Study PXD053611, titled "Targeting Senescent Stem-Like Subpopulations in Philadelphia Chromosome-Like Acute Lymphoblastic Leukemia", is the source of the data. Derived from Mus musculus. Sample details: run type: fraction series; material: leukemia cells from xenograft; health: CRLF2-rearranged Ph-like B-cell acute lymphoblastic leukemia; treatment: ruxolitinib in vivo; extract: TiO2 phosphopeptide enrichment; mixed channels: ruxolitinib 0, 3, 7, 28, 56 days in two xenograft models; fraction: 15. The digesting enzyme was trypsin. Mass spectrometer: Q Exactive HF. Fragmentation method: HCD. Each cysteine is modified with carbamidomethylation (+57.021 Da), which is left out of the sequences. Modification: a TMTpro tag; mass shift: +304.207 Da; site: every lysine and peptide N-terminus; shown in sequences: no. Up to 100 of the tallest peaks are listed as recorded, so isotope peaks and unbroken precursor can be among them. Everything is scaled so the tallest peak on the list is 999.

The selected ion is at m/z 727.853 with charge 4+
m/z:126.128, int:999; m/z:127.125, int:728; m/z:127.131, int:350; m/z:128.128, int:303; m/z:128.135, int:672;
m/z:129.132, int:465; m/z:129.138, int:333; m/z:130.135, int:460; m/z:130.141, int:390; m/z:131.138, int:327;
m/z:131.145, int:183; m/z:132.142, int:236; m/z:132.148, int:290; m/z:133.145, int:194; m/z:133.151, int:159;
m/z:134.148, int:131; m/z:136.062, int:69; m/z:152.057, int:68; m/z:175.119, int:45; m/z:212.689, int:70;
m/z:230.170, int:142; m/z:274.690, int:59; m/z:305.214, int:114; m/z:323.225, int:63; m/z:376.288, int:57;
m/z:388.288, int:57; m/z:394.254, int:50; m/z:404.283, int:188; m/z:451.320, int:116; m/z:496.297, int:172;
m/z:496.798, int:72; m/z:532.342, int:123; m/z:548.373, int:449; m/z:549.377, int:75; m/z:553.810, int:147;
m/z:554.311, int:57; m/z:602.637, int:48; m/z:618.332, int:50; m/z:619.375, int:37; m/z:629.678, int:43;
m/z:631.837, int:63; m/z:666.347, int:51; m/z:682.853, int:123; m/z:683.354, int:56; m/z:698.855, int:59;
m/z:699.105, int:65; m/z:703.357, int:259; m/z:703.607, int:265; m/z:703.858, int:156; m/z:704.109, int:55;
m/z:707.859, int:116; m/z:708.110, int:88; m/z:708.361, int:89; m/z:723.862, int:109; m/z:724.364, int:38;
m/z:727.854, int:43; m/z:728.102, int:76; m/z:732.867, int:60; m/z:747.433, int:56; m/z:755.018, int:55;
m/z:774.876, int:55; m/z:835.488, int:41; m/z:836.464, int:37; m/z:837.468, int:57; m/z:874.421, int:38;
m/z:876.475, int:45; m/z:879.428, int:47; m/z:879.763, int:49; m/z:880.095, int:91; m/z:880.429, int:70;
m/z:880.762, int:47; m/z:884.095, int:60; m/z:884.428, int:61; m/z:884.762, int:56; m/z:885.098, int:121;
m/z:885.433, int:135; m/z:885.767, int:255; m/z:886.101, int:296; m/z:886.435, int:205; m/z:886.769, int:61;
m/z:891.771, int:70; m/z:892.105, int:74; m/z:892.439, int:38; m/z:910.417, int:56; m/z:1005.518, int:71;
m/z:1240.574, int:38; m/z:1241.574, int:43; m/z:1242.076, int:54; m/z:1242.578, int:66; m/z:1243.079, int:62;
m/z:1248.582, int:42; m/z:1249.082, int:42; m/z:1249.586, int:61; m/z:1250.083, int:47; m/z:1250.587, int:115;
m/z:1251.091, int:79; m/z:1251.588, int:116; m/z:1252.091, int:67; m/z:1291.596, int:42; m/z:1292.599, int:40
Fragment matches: reporter 126.128 | reporter 127.125 | reporter 127.131 | reporter 128.128 | reporter 128.135 | reporter 129.132 | reporter 129.138 | reporter 130.135 | reporter 130.141 | reporter 131.138 | reporter 131.145 | reporter 132.142 | reporter 132.148 | reporter 133.145 | reporter 133.151 | reporter 134.148 | y2^2 274.690 | intact tag 305.214 | a1 376.288 | b1 404.283 | y1 451.320 | y6^2 496.297 | y6^2 iso1 496.798 | b2 532.342 | y2 548.373 | y2 iso1 549.377 | y7^2 553.810 | y7^2 iso1 554.311 | y8^2 618.332 | b3 619.375 | b8^2 631.837 | b9-98^2 666.347 | y9^2 682.853 | y9^2 iso1 683.354 | p-98^4 703.357 | p-98^4 iso1 703.607 | p-98^4 iso2 703.858 | p-98^4 iso3 704.109 | b10-98^2 723.862 | b10-98^2 iso1 724.364 | p^4 727.854 | p^4 iso1 728.102 | b4 747.433 | y11-98^2 774.876 | y5 835.488 | b5 876.475 | b13-98^2 910.417 | b6 1005.518
What it could be:
* VQSQEETRS(+79.97)DEEDRASEPK: very high, 98%
Modifications: phosphorylation on S9
Calculated mass: 2907.3744 Da
Bond coverage: 14 of 18
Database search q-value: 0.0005
Order not shown by the fragments: T7-R8, S9-D10, A15-E17